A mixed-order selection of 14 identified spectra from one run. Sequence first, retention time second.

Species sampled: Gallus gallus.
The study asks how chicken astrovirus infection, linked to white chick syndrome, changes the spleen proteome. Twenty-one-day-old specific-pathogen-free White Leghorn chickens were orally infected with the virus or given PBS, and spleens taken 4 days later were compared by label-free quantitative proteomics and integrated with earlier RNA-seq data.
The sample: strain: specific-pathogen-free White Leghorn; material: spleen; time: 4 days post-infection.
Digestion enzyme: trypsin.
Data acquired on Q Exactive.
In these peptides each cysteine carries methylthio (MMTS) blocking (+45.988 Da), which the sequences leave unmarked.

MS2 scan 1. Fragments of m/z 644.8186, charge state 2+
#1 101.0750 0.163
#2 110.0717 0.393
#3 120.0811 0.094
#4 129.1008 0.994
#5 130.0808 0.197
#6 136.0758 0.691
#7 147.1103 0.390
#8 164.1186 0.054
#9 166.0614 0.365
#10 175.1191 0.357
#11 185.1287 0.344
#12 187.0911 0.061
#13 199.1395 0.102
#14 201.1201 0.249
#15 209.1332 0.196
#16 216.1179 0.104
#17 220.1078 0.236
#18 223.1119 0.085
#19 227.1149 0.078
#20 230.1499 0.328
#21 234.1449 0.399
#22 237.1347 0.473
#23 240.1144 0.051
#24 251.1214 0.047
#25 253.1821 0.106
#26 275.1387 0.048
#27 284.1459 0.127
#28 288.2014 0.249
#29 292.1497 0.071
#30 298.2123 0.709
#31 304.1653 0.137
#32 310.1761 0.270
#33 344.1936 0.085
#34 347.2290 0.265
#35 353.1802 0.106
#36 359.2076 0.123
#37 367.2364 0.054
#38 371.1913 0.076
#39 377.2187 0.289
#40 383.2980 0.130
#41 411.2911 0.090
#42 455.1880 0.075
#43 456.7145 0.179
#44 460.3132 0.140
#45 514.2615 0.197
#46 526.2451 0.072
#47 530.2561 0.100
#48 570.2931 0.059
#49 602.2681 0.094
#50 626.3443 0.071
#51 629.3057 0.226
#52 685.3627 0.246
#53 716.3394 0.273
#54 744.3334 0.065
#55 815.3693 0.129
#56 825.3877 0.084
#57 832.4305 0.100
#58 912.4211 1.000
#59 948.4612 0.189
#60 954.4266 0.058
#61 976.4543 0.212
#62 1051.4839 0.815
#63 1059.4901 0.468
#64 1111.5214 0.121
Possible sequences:
- TKFPADQYYR 0.99
Annotated peaks:
175.1191	y1
629.3057	y4
744.3334	y5
815.3693	y6
912.4211	y7
456.7145	y7²⁺
1059.4901	y8
230.1499	b2
377.2187	b3
359.2076	b3-H2O
120.0811	Imm-F
136.0758	Imm-Y
Probable second peptide in the scan: LREDMAPYYK (2+, m/z 643.32): y2 310.1761, b4 514.2615, y4 570.2931, b6 716.3394, b8 976.4543
RT: 49.0 min

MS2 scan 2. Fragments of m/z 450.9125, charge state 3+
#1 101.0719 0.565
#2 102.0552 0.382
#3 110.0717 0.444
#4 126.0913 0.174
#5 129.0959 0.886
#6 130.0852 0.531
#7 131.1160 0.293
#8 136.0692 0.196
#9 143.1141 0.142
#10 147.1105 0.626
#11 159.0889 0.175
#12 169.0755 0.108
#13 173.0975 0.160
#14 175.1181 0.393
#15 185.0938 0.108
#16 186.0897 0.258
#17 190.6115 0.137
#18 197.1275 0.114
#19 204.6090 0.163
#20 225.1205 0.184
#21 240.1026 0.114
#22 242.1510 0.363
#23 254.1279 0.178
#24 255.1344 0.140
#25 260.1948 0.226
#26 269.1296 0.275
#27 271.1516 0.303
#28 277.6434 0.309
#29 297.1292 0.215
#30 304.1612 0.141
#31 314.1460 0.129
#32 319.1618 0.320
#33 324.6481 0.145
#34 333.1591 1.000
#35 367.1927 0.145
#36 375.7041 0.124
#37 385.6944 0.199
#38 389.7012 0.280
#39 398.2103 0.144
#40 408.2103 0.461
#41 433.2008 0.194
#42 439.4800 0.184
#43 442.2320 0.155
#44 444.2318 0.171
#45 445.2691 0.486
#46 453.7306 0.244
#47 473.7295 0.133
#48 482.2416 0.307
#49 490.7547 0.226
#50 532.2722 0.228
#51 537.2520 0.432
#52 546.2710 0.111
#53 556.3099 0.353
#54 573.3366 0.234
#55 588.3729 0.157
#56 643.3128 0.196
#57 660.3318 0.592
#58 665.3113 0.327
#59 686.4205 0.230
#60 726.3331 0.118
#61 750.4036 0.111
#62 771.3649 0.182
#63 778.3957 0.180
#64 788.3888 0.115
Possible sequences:
- NRHEQLQGQLK 0.99
Annotated peaks:
147.1105	y1
260.1948	y2
573.3366	y5
686.4205	y6
271.1516	b2
408.2103	b3
204.6090	b3²⁺
537.2520	b4
269.1296	b4²⁺
665.3113	b5
333.1591	b5²⁺
778.3957	b6
389.7012	b6²⁺
453.7306	b7²⁺
482.2416	b8²⁺
546.2710	b9²⁺
130.0852	y1-NH3
556.3099	y5-NH3
254.1279	b2-NH3
324.6481	b5-NH3²⁺
473.7295	b8-NH3²⁺
750.4036	a6
242.1510	int. QL
314.1460	int. QGQ
101.0719	Imm-Q
102.0552	Imm-E
110.0717	Imm-H
RT: 21.7 min

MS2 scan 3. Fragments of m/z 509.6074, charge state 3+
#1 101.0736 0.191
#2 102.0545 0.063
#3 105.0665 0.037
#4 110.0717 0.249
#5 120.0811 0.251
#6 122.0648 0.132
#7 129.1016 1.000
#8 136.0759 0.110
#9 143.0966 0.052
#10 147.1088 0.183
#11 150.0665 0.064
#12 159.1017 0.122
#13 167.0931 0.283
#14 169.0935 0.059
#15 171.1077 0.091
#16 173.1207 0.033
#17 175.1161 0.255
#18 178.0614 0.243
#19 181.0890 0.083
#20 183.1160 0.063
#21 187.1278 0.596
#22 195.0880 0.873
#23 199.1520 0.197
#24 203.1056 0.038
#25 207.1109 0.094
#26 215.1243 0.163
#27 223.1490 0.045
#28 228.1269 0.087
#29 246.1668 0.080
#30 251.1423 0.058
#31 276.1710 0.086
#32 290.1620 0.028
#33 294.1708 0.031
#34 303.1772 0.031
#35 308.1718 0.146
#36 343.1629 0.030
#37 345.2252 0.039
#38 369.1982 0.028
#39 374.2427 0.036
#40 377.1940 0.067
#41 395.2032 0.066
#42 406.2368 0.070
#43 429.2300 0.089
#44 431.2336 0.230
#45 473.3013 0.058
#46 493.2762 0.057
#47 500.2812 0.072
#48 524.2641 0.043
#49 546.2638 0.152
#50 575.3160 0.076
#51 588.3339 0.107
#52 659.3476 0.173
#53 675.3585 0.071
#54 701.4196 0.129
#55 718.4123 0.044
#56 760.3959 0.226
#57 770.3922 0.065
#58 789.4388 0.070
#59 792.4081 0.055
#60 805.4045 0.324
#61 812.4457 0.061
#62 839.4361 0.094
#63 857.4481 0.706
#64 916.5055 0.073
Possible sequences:
- GHISFKPTLDQQR 0.99
Annotated peaks:
175.1161	y1
303.1772	y2
431.2336	y3
546.2638	y4
659.3476	y5
760.3959	y6
857.4481	y7
429.2300	y7²⁺
493.2762	y8²⁺
195.0880	b2
308.1718	b3
395.2032	b4
839.4361	y7-H2O
290.1620	b3-H2O
377.1940	b4-H2O
524.2641	b5-H2O
167.0931	a2
276.1710	int. FK
110.0717	Imm-H
120.0811	Imm-F
RT: 49.6 min

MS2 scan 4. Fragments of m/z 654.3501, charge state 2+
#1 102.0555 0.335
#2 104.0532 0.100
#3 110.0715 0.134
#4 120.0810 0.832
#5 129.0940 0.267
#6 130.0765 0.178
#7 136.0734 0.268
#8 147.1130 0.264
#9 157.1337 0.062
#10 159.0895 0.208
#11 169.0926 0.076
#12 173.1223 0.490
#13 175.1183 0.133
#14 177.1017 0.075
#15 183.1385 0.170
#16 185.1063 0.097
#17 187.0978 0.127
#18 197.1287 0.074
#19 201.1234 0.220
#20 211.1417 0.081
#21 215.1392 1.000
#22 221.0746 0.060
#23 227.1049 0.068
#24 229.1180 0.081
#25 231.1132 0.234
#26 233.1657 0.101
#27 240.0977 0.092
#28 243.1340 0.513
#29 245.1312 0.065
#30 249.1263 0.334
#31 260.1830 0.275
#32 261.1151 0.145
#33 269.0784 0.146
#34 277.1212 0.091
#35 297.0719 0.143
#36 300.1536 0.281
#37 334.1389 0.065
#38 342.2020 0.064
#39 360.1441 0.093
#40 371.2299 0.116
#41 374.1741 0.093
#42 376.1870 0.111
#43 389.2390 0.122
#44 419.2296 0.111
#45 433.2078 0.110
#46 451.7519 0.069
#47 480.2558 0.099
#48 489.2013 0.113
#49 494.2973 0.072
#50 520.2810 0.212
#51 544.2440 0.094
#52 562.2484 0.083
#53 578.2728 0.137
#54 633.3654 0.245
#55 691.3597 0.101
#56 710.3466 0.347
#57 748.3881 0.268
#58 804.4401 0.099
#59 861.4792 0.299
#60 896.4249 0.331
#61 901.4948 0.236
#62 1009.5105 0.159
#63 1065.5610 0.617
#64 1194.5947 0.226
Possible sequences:
- IEGFLDLMEIK 0.99
Annotated peaks:
147.1130	y1
389.2390	y3
520.2810	y4
633.3654	y5
748.3881	y6
861.4792	y7
1065.5610	y9
1194.5947	y10
243.1340	b2
300.1536	b3
371.2299	y3-H2O
215.1392	a2
201.1234	int. LD-CO
229.1180	int. LD
245.1312	int. LM
334.1389	int. EGF
342.2020	int. LDL
374.1741	int. LME
376.1870	int. FLD
433.2078	int. GFLD
489.2013	int. DLME
102.0555	Imm-E
104.0532	Imm-M
120.0810	Imm-F
RT: 149.2 min

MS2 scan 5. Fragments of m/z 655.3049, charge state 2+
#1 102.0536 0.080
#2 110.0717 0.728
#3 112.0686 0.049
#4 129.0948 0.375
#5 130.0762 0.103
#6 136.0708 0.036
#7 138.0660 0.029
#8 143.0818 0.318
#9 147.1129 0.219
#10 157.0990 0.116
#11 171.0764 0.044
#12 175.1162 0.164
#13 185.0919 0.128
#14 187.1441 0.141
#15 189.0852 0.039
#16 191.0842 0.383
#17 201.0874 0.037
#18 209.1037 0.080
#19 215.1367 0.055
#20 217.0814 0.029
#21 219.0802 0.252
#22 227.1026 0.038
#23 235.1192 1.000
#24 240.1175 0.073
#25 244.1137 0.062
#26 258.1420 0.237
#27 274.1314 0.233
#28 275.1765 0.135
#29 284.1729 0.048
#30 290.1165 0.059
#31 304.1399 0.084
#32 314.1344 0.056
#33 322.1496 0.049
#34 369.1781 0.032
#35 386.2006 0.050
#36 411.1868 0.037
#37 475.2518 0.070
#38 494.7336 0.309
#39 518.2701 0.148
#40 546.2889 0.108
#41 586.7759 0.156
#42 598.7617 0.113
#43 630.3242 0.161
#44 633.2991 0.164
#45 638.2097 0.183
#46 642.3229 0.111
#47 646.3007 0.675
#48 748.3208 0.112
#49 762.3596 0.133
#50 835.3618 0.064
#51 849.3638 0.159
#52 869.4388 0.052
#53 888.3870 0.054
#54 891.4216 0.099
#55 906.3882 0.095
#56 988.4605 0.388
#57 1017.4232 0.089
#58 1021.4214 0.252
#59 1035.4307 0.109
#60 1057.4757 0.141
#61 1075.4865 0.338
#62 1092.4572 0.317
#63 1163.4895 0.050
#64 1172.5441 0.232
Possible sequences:
- HPSPESEAAEQK 0.99
Annotated peaks:
147.1129	y1
275.1765	y2
475.2518	y4
546.2889	y5
762.3596	y7
891.4216	y8
988.4605	y9
494.7336	y9²⁺
1075.4865	y10
1172.5441	y11
586.7759	y11²⁺
235.1192	b2
322.1496	b3
835.3618	b8
906.3882	b9
1035.4307	b10
1163.4895	b11
258.1420	y2-NH3
386.2006	y3-H2O
1057.4757	y10-H2O
304.1399	b3-H2O
888.3870	b9-H2O
1017.4232	b10-H2O
646.3007	p-H2O²⁺
143.0818	int. AA
157.0990	int. PS-CO
185.0919	int. PS
189.0852	int. ES-CO
201.0874	int. EA
217.0814	int. ES
227.1026	int. PE
314.1344	int. SPE
411.1868	int. PSPE
102.0536	Imm-E
110.0717	Imm-H
RT: 19.5 min

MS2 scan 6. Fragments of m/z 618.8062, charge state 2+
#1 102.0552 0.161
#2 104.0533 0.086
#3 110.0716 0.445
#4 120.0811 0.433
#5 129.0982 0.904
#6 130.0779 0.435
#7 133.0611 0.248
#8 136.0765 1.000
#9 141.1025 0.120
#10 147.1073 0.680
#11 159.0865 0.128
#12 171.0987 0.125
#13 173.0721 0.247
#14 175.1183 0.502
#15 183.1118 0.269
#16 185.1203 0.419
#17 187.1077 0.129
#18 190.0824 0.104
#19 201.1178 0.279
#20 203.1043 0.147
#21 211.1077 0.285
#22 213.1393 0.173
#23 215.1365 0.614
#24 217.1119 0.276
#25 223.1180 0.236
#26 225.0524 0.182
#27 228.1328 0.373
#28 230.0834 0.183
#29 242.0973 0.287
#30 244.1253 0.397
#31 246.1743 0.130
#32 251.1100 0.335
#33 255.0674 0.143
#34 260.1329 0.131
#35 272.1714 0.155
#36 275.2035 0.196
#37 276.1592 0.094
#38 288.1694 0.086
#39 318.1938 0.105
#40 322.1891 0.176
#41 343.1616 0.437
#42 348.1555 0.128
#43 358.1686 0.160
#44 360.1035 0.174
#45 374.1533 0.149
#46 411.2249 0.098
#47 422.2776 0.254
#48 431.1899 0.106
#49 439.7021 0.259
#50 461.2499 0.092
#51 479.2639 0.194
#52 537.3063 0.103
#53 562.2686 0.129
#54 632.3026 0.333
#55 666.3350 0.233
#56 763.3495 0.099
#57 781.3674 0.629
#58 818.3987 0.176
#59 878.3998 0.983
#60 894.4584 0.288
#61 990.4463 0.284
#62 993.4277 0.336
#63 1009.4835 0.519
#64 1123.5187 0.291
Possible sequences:
- LNDIDEDFKK 0.99
Annotated peaks:
275.2035	y2
422.2776	y3
537.3063	y4
666.3350	y5
781.3674	y6
894.4584	y7
1009.4835	y8
1123.5187	y9
562.2686	y9²⁺
228.1328	b2
343.1616	b3
763.3495	y6-H2O
211.1077	b2-NH3
360.1035	int. DED
102.0552	Imm-E
120.0811	Imm-F
RT: 48.5 min

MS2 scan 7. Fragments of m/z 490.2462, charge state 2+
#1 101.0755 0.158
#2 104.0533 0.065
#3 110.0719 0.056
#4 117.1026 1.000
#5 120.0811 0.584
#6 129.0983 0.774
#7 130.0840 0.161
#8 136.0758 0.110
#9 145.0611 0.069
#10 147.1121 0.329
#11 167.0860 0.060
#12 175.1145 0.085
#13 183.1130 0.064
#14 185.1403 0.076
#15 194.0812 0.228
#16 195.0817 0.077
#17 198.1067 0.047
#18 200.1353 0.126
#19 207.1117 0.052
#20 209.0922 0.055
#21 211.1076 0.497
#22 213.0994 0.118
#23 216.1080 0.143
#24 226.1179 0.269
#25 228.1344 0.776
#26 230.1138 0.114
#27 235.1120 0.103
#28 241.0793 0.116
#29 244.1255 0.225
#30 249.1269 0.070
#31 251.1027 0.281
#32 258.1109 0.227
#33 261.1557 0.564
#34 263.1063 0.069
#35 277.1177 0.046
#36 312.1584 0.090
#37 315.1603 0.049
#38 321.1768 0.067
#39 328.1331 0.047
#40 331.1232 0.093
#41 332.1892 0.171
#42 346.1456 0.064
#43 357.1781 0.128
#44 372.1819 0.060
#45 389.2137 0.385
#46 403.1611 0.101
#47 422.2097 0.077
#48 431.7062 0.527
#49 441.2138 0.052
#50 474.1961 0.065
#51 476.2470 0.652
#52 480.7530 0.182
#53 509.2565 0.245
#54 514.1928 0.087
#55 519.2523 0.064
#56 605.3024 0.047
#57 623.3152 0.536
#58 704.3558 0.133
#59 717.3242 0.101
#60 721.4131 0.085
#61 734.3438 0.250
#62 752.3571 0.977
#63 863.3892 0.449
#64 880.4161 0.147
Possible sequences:
- VQEFSGANK 0.99
Annotated peaks:
147.1121	y1
261.1557	y2
332.1892	y3
389.2137	y4
476.2470	y5
623.3152	y6
312.1584	y6²⁺
752.3571	y7
880.4161	y8
228.1344	b2
357.1781	b3
130.0840	y1-NH3
230.1138	y5-NH3²⁺
605.3024	y6-H2O
734.3438	y7-H2O
863.3892	y8-NH3
431.7062	y8-H2O²⁺
211.1076	b2-NH3
145.0611	int. SG
258.1109	int. QE
277.1177	int. EF
120.0811	Imm-F
RT: 24.2 min

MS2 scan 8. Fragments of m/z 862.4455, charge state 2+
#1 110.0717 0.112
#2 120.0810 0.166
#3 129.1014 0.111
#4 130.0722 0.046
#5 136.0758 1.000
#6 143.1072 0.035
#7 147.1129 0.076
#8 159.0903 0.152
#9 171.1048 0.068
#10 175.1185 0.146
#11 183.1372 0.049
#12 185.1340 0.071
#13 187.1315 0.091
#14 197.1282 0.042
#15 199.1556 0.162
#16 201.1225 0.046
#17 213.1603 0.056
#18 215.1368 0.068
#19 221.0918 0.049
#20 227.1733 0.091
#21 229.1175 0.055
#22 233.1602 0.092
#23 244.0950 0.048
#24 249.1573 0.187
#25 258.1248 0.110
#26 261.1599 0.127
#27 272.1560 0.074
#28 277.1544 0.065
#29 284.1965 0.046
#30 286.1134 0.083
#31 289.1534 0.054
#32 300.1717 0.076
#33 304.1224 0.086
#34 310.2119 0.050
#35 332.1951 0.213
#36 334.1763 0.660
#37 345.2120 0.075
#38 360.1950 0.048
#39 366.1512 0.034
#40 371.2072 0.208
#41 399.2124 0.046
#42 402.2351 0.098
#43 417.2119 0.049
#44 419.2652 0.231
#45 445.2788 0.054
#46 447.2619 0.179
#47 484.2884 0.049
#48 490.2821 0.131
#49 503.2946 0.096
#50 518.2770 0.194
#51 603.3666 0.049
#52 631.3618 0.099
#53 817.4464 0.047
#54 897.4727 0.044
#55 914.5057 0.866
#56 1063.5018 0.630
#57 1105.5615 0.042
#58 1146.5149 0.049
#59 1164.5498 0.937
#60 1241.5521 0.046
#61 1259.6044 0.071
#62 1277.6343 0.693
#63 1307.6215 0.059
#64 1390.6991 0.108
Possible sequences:
- LGYILTCPSNLGTGLR 0.99
Annotated peaks:
175.1185	y1
503.2946	y5
817.4464	y8
914.5057	y9
1063.5018	y10
1164.5498	y11
1277.6343	y12
334.1763	b3
447.2619	b4
897.4727	y9-NH3
419.2652	a4
197.1282	int. LT-H2O
215.1368	int. LT
221.0918	int. GY
227.1733	int. IL
249.1573	int. YI-CO
277.1544	int. YI
136.0758	Imm-Y
RT: 139.4 min

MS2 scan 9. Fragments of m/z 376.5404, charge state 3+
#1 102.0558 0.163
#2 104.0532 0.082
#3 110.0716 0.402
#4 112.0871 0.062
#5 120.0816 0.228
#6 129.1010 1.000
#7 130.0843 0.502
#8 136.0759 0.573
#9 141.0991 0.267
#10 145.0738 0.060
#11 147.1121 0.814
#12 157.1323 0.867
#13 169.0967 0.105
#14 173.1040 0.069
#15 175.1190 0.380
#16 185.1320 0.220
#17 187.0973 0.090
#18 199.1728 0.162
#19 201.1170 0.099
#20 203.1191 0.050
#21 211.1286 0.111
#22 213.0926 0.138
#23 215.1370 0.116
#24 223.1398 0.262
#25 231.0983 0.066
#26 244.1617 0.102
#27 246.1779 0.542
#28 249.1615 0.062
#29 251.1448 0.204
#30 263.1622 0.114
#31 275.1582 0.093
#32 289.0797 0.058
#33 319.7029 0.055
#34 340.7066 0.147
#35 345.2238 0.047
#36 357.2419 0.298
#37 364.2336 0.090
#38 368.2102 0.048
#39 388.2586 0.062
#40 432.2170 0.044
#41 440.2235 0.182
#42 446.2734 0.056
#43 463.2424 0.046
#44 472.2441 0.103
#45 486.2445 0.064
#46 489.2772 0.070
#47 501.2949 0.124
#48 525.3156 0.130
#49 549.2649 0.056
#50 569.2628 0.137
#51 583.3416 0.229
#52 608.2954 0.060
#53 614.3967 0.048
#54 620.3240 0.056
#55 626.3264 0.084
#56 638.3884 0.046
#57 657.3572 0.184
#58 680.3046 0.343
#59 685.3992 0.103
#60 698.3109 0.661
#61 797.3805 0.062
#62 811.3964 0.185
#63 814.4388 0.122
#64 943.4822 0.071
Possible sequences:
- ALEEARPDVK 0.99
Annotated peaks:
147.1121	y1
246.1779	y2
685.3992	y6
814.4388	y7
943.4822	y8
472.2441	y8²⁺
129.1010	y1-H2O
130.0843	y1-NH3
463.2424	y8-H2O²⁺
157.1323	a2
440.2235	int. ARPD
102.0558	Imm-E
112.0871	Imm-R-NH3
RT: 30.7 min

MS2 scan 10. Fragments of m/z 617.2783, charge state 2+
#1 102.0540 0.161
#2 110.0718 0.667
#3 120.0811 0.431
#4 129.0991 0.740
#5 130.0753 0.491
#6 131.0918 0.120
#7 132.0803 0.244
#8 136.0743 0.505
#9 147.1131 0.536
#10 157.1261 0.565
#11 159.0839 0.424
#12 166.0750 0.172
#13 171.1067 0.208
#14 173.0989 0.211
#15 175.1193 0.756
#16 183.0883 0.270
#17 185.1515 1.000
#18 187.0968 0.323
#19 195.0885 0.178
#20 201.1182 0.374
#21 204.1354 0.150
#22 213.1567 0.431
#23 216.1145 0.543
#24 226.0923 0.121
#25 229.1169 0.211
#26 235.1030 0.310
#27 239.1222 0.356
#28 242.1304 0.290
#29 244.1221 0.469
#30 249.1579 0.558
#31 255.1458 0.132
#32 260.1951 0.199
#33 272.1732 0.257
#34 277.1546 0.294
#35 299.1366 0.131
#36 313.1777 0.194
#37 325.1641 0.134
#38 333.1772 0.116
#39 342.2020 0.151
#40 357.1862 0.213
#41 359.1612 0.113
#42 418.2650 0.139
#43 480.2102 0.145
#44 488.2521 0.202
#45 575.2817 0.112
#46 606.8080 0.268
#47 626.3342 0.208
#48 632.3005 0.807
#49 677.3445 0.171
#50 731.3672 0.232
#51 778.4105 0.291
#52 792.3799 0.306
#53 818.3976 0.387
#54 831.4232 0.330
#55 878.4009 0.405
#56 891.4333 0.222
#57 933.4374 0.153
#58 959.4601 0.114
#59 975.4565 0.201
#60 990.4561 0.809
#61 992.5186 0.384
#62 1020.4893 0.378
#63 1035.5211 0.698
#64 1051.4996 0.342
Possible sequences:
- GWGDSVGSPSER 0.99
Annotated peaks:
175.1193	y1
488.2521	y4
575.2817	y5
632.3005	y6
731.3672	y7
818.3976	y8
933.4374	y9
990.4561	y10
357.1862	y7-H2O²⁺
216.1145	a2
102.0540	Imm-E
RT: 48.9 min

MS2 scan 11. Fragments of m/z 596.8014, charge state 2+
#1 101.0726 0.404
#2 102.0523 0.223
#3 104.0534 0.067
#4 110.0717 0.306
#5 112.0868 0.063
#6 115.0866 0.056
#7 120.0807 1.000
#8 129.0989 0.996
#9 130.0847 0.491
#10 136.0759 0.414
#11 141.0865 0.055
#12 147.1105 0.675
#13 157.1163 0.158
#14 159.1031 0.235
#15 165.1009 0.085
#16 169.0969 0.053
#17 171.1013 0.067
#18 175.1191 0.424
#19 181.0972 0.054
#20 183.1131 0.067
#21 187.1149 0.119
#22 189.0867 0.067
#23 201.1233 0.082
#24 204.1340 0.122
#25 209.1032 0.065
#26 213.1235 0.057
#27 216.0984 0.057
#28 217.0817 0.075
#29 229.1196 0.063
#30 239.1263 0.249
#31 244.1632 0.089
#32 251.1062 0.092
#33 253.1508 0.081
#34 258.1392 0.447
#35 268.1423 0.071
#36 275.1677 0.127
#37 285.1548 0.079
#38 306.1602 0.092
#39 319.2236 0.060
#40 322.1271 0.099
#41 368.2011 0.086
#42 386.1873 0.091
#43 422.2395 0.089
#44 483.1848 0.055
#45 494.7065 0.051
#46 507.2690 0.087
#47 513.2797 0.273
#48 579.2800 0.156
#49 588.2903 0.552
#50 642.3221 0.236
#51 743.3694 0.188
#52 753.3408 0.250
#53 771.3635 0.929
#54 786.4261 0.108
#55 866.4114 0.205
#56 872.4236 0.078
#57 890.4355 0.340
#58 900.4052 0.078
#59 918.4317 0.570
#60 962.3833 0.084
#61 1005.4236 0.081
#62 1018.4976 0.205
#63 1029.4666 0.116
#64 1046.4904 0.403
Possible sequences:
- QRLDEEFQK 0.99
Annotated peaks:
147.1105	y1
275.1677	y2
422.2395	y3
513.2797	b4
642.3221	b5
771.3635	b6
386.1873	b6²⁺
918.4317	b7
1046.4904	b8
130.0847	y1-NH3
890.4355	y7-H2O
268.1423	b2-NH3
1029.4666	b8-NH3
101.0726	a1
743.3694	a6
1018.4976	a8
588.2903	p-NH3²⁺
201.1233	int. LD-CO
229.1196	int. LD
112.0868	Imm-R-NH3
120.0807	Imm-F
RT: 38.6 min

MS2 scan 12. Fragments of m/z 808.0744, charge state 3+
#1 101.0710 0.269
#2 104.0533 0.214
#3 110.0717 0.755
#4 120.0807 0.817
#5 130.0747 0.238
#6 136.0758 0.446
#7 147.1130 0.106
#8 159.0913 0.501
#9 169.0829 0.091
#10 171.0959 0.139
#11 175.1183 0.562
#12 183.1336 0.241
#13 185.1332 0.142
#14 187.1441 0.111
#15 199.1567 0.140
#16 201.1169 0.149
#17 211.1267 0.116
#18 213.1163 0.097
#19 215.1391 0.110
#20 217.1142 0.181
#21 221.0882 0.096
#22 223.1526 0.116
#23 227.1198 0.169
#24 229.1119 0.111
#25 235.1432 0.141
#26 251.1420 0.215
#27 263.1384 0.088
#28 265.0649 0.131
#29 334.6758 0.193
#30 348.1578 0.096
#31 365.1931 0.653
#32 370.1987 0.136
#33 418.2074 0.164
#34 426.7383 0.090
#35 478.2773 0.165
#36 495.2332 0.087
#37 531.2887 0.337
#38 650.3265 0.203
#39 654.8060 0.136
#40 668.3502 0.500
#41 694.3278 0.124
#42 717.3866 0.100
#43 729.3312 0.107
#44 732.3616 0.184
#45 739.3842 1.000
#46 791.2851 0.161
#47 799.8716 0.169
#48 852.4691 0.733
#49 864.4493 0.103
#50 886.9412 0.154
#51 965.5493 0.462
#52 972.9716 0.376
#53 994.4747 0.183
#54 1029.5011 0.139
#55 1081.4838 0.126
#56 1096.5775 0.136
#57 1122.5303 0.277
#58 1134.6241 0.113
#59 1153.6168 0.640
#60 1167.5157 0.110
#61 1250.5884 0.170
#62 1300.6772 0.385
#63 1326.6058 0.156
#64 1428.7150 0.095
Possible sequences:
- LNHLGDWGTQFGMLIAHLQDR 0.99
Annotated peaks:
175.1183	y1
418.2074	y3
531.2887	y4
668.3502	y5
334.6758	y5²⁺
739.3842	y6
370.1987	y6²⁺
852.4691	y7
426.7383	y7²⁺
965.5493	y8
1096.5775	y9
1153.6168	y10
1300.6772	y11
1428.7150	y12
886.9412	y15²⁺
972.9716	y17²⁺
1029.5011	y18²⁺
732.3616	y19³⁺
365.1931	b3
478.2773	b4
650.3265	b6
994.4747	b9
1122.5303	b10
1326.6058	b12
729.3312	b13²⁺
654.8060	b12-H2O²⁺
101.0710	Imm-Q
104.0533	Imm-M
110.0717	Imm-H
120.0807	Imm-F
159.0913	Imm-W
RT: 154.1 min

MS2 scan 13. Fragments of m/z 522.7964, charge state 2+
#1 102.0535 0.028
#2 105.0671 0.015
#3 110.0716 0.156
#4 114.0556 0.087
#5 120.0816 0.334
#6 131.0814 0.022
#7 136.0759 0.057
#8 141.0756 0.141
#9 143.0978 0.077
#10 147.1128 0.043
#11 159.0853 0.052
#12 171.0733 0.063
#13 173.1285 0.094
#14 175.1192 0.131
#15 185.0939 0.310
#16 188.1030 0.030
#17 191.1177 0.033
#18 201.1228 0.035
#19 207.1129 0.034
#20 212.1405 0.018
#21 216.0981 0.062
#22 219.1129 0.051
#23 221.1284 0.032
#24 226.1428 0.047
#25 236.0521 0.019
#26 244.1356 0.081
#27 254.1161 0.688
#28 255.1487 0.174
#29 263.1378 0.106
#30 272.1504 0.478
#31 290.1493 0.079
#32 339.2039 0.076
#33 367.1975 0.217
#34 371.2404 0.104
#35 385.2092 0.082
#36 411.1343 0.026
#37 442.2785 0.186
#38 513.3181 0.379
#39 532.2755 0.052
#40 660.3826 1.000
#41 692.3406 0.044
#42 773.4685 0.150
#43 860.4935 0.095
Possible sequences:
- (+42.01)-AASIFAAVPR 0.99
Annotated peaks:
175.1192	y1
371.2404	y3
442.2785	y4
513.3181	y5
660.3826	y6
773.4685	y7
860.4935	y8
114.0556	b1
185.0939	b2
385.2092	b4
532.2755	b5
255.1487	y2-NH3
254.1161	b3-H2O
367.1975	b4-H2O
173.1285	int. SI-CO
191.1177	int. FA-CO
201.1228	int. SI
219.1129	int. FA
290.1493	int. FAA
339.2039	int. AAVP
120.0816	Imm-F
RT: 132.1 min

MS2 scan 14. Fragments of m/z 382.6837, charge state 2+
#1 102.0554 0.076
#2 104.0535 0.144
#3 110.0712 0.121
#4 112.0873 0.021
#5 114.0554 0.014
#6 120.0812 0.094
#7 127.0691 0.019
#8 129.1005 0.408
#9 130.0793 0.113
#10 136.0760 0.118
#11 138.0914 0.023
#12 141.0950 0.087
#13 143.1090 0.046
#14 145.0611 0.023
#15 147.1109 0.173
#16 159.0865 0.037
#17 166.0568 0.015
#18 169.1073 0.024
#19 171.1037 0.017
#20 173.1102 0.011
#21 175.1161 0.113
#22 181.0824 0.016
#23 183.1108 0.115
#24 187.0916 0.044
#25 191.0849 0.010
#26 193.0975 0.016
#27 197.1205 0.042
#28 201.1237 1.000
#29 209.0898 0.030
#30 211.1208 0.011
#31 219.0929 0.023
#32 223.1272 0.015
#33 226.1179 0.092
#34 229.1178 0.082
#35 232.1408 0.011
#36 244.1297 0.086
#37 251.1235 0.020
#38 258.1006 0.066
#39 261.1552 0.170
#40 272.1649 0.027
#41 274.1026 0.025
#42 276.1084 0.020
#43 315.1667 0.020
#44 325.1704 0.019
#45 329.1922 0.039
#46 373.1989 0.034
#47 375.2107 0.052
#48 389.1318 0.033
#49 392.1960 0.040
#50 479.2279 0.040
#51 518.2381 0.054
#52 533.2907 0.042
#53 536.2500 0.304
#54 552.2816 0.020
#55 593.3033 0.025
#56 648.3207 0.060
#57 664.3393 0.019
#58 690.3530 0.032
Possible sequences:
- DLGSMNK 0.99
Annotated peaks:
147.1109	y1
261.1552	y2
392.1960	y3
479.2279	y4
536.2500	y5
325.1704	y6²⁺
229.1178	b2
129.1005	y1-H2O
244.1297	y2-NH3
518.2381	y5-H2O
201.1237	a2
145.0611	int. GS
104.0535	Imm-M
RT: 25.7 min